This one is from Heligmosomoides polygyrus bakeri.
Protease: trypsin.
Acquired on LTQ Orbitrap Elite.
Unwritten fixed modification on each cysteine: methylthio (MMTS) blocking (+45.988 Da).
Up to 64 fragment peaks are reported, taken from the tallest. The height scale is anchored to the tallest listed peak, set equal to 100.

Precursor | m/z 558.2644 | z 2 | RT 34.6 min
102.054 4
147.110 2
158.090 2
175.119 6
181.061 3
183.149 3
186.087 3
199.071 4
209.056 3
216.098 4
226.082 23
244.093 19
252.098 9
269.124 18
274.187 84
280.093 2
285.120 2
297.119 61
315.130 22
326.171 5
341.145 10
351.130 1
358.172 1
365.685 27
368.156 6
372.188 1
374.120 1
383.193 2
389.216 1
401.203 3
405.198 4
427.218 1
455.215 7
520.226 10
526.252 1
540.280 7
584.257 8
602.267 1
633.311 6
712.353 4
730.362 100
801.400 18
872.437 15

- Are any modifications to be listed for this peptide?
  Negative.

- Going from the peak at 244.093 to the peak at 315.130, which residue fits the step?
  The gap amounts to 71.037; the matching residue is alanine (A) at residue mass 71.037.

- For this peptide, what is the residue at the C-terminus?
  Lysine, i.e. K.

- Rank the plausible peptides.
  ENAAPLDEEK [0.99]

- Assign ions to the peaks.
  y6 (730.36) | b3-H2O (297.12) | y6(2+) (365.69) | b2-H2O (226.08) | b3 (315.13) | b2 (244.09) | y7 (801.40) | y8 (872.44) | y4 (520.23) | int PLDEE (584.26) | int PLDE (455.22) | b4-H2O (368.16) | y5 (633.31) | int PLD (326.17) | y3 (405.20) | a2 (216.10) | a1 (102.05) | y6-H2O (712.35) | y7(2+) (401.20) | int NA (186.09) | int DEE (374.12)

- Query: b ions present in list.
  b2 and b3.

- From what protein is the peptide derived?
  Carboxylic ester hydrolase (ACE-1, F6LW93), residues 379 to 388.